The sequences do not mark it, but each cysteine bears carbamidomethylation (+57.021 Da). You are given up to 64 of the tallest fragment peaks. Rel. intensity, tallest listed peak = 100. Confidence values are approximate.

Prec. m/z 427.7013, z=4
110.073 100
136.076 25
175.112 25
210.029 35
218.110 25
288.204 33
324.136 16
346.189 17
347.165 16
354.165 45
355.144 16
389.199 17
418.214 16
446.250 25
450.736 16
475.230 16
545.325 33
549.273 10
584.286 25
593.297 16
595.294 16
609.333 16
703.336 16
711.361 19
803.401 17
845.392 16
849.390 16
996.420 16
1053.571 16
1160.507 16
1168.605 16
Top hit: unassigned

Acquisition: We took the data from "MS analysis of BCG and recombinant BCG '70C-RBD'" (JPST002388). Sample details: organism: Mycobacterium bovis BCG; medium: Sauton medium; extract: SDS-PAGE gel band, in-gel trypsin digest. The protease here was trypsin. Instrument used: TripleTOF 5600.